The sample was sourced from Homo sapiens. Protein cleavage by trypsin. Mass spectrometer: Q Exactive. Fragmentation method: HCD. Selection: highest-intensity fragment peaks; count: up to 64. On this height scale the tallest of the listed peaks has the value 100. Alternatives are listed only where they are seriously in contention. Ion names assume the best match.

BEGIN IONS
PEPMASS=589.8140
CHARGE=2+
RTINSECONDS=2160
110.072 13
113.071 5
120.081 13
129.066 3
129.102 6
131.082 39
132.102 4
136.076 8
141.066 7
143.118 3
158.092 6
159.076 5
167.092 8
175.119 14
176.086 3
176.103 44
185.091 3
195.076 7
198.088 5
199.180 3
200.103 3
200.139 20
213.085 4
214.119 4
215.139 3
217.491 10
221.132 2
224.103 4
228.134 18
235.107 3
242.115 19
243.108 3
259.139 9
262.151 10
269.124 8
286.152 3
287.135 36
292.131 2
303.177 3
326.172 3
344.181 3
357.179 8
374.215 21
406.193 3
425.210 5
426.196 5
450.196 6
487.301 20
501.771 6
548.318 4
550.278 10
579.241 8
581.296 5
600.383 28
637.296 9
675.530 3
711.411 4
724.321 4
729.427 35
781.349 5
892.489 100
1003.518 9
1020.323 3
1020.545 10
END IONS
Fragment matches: y1 +R (175.119) | y2 +Q (303.177) | y3 +A (374.215) | y4 +I (487.301) | y5 +L (600.383) | y6 +E (729.427) | y7 +Y (892.489) | y8 +Q (1020.545) | b1 +[Carbamidomethyl]-T (159.076) | b2 +Q (287.135) | b3 +Y (450.196) | b4 +E (579.241) | y1-NH3 (158.092) | y2-NH3 (286.152) | y6-H2O (711.411) | y8-NH3 (1003.518) | y8-H2O^2 (501.771) | b2-H2O (269.124) | a1 (131.082) | a2 (259.139) | precursor-NH3^2 (581.296) | int AQ (200.103) | int QY (292.131) | imm Y (136.076)
Assignment: [Carbamidomethyl]-TQYELIAQR (90%)
Modifications: carbamidomethylation on the N-terminus
Calculated monoisotopic mass: 1177.6091 Da
Precursor mass error: +3.7 ppm
Intensity explained: 57%
Bond coverage: 8 of 8
Order taken from the database: none